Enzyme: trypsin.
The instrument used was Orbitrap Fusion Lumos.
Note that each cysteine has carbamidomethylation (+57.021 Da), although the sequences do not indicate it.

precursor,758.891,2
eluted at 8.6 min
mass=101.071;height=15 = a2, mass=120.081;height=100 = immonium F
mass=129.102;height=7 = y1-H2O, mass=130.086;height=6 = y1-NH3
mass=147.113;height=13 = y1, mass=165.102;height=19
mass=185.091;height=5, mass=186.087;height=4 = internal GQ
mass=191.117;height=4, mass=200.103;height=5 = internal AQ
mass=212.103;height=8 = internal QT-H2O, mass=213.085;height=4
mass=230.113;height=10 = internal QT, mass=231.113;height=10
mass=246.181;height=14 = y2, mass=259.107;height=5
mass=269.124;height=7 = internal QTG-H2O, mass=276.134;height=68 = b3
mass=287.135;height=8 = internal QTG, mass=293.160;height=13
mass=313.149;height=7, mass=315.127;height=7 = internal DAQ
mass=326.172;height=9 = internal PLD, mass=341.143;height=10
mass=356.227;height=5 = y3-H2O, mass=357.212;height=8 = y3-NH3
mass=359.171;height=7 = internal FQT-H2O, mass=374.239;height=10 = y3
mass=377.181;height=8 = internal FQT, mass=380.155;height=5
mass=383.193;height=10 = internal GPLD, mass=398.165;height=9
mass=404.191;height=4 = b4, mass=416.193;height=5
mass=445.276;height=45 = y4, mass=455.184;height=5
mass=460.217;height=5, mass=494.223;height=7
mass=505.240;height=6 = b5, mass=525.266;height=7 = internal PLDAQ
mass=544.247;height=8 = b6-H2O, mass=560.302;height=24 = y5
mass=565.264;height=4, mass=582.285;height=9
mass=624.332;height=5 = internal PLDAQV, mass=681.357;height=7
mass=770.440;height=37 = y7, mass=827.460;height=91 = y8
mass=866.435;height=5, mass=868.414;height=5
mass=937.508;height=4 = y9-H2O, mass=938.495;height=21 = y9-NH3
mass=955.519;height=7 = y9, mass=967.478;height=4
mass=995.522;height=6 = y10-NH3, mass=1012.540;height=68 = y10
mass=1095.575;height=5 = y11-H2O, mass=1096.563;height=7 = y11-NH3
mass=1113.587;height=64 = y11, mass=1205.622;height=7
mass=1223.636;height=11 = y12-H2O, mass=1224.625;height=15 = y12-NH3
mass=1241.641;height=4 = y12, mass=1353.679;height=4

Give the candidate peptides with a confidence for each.
  GAFQTGQGPLDAQVK: 0.99

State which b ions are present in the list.
b3, b4 and b5.

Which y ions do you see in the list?
y1, y2, y3, y4, y5, y7, y8, y9, y10, y11 and y12.

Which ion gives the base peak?
The peak at m/z 120.081 is immonium F: the immonium ion of phenylalanine.